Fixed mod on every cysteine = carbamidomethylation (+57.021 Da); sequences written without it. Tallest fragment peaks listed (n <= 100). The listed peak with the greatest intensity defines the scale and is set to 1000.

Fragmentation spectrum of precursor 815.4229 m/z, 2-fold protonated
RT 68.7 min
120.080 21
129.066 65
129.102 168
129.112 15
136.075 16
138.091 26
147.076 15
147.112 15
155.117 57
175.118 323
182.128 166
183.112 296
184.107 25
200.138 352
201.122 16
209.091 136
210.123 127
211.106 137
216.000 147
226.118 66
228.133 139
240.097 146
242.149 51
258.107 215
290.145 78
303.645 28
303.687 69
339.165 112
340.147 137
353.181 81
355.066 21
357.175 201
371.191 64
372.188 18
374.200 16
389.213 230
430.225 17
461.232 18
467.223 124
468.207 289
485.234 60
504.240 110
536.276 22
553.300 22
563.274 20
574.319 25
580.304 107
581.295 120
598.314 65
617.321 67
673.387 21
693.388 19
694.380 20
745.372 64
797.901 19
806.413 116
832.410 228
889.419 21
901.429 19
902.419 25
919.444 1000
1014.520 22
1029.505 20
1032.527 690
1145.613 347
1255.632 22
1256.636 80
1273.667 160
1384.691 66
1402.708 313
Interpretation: QVEQLISSQIDVDR (99%)
PTMs: none | Elemental formula: C68H116N20O26 | Matched intensity: 84% | Cleavages seen: 12 of 13 | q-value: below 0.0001 | Protein's organism: Streptococcus mutans
Fragment assignments:
y1 175.118
y2 290.145
y3 389.213
y4 504.240
y5 617.321
y6 745.372
y7 832.410
y8 919.444
y9 1032.527
y10 1145.613
y11 1273.667
y12 1402.708
b2 228.133
b3 357.175
b4 485.234
b5 598.314
y3-NH3 372.188
y8-H2O 901.429
y8-NH3 902.419
y9-H2O 1014.520
y11-NH3 1256.636
y12-H2O 1384.691
b2-H2O 210.123
b2-NH3 211.106
b3-H2O 339.165
b3-NH3 340.147
b4-H2O 467.223
b4-NH3 468.207
b5-H2O 580.304
b5-NH3 581.295
b6-H2O 693.388
b6-NH3 694.380
a2 200.138
precursor-H2O++ 806.413
int. IS-H2O 183.112
int. IS 201.122
int. EQ-H2O 240.097
int. QL 242.149
int. EQ 258.107
int. EQL-H2O 353.181
int. EQL 371.191
imm(R) 129.112

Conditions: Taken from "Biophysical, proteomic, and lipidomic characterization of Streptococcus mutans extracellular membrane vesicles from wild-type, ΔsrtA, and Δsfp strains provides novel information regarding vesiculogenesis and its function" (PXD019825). The sample originates from Streptococcus mutans serotype C. Streptococcus mutans wild type and deletion mutants of sortase A and the 4'-phosphopantetheinyl transferase Sfp were compared. These runs are the proteomes of cytoplasmic membrane preparations from each strain. The design tests how the gene deletions change the membrane proteome. Sample conditions: material: cytoplasmic membrane; medium: Terleckyj defined medium; genotype: wild type. Digestion enzyme: trypsin. The instrument was Q Exactive HF.